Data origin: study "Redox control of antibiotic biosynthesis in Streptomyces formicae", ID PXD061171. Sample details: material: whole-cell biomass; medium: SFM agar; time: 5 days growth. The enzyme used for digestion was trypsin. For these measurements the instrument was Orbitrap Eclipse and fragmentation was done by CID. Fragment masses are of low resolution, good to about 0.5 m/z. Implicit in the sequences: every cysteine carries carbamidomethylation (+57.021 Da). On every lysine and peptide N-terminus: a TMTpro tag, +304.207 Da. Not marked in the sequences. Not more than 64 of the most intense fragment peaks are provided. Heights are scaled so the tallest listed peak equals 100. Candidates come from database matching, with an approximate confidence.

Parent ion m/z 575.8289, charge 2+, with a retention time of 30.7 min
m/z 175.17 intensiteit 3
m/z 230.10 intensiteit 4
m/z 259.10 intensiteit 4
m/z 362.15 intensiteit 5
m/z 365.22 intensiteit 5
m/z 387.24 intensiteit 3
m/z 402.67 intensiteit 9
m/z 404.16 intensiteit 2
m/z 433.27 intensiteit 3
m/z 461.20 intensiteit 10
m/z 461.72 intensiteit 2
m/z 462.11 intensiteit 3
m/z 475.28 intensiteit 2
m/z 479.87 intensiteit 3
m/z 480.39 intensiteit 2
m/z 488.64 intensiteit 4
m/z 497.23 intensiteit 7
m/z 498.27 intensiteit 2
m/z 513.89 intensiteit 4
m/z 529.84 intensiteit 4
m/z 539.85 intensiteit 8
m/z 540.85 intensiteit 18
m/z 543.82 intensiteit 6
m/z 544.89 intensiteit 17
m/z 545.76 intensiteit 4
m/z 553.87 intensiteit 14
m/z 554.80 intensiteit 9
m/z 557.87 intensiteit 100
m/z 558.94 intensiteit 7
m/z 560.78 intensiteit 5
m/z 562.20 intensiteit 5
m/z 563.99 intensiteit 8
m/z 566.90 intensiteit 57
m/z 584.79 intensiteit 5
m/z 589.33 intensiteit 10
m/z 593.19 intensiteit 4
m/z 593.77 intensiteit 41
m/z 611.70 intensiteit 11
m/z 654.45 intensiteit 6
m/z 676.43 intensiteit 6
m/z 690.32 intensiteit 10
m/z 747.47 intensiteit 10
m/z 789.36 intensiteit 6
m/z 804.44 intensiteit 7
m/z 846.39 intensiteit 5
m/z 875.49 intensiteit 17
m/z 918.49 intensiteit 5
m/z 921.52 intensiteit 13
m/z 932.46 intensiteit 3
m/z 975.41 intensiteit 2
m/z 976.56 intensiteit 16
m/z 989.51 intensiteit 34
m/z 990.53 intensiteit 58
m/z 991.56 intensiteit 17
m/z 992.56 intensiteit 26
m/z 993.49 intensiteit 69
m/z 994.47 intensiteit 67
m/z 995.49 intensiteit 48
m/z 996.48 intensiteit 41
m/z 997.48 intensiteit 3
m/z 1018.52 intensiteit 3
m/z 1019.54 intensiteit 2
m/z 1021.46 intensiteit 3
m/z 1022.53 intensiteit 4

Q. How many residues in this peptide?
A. A total of 9 residues.

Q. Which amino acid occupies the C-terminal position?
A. Arginine [R].

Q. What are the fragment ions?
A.
y1: 175.17
y4: 404.16
y5: 475.28
y6: 562.20
y7: 690.32
y8: 789.36
b1: 362.15
b2: 461.20
b3: 589.33
b4: 676.43
b5: 747.47
b6: 804.44
b7: 875.49
b8: 976.56
y2-NH3: 259.10
y4-NH3: 387.24
a2: 433.27
p-H2O(2+): 566.90

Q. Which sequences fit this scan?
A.
* GVQSAGATR - high, 99%

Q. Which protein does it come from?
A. Secreted subtilisin-like protease (KY5_1732, A0A291Q4P7), residues 115 to 123.

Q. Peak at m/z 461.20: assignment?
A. At m/z 461.20: b2, corresponding to the first 2 residues (GV), charge 1+.

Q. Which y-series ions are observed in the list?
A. y1, y4, y5, y6, y7 and y8.

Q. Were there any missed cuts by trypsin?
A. Missed cleavages: none.